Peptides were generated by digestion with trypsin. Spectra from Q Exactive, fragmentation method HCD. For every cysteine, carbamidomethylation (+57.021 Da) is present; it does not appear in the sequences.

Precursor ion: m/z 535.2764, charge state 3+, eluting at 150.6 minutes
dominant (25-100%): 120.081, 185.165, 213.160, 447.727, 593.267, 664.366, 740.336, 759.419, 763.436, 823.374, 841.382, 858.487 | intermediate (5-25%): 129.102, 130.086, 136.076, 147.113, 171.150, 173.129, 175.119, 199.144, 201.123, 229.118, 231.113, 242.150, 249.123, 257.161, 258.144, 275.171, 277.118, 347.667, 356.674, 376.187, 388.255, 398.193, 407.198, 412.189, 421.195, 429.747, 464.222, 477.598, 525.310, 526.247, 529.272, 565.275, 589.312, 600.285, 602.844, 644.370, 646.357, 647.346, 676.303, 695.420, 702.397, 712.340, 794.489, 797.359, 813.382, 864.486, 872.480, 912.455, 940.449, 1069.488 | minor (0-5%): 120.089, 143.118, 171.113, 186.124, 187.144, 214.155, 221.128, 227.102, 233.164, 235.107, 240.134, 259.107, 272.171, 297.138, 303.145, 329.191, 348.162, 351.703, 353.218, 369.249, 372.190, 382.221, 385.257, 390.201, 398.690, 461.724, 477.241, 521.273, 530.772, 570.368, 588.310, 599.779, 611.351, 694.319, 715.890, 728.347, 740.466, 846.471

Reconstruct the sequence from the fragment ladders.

A precursor at m/z 535.2764 with charge 3+ means a neutral mass of 1602.807 Da.

y series (read from the C-terminus; start 19.018, water plus a proton):
y1 147.113: +128.095 = K
y2 275.171: +128.058 = Q
y3 388.255: +113.084 = L/I
y5 664.366: +276.111 = a gap that may be E + F (this step gives no order)
y6 763.436: +99.070 = V
y7 864.486: +101.050 = T
The gap from the last y ion to the whole peptide (MH+) is 739.33, which corresponds to residues left unassigned

b ions, from the N-terminus, starting at a proton (1.007):
b ion 464.222: +463.215 = residues left unassigned
b ion 593.267: +129.045 = E
b ion 740.336: +147.069 = F
b ion 841.382: +101.046 = T
b ion 940.449: +99.067 = V
b ion 1069.488: +129.039 = E

Joining the ladders at b 1069.488 and y 388.255: 147.08 = F

From these steps alone: [463.215 Da]EFTVEFLQK. L stands for leucine or isoleucine, which have the same mass.

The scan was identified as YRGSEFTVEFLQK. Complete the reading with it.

YRGS accounts for the 463.215 gap (calc. 463.218).
Its calculated mass is 1602.804 Da, and the precursor gives 1602.807.

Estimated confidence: 99%
Identified fragments: 120.081 -> F immonium; 129.102 -> y1-18; 130.086 -> y1-17; 136.076 -> Y immonium; 147.113 -> y1; 173.129 -> internal TV-28; 201.123 -> internal TV; 214.155 -> internal LQ-28; 221.128 -> internal FT-28; 229.118 -> internal VE; 231.113 -> internal FT-18; 242.150 -> internal LQ; 249.123 -> internal FT; 257.161 -> y2-18; 258.144 -> y2-17; 259.107 -> internal EF-18; 275.171 -> y2; 277.118 -> internal EF; 297.138 -> b5^2; 303.145 -> b2-17; 372.190 -> internal EFL-18; 376.187 -> internal VEF; 382.221 -> y6^2; 388.255 -> y3; 390.201 -> internal EFL; 412.189 -> b7-18^2; 421.195 -> b7^2; 461.724 -> b8-18^2; 464.222 -> b4; 526.247 -> b9-18^2; 529.272 -> parent-18^3; 565.275 -> a5; 593.267 -> b5; 599.779 -> b10-18^2; 646.357 -> y5-18; 647.346 -> y5-17; 664.366 -> y5; 712.340 -> a6; 740.336 -> b6; 763.436 -> y6; 823.374 -> b7-18; 841.382 -> b7; 846.471 -> y7-18; 864.486 -> y7; 912.455 -> a8; 940.449 -> b8; 1069.488 -> b9
Probably mixed in: LVVGLGM(+15.99)LPR, charge 2, m/z 535.83; its peaks: 175.119 -> y1; 213.160 -> b2; 272.171 -> y2; 369.249 -> b4; 385.257 -> y3; 589.312 -> y5; 702.397 -> y6; 759.419 -> y7; 858.487 -> y8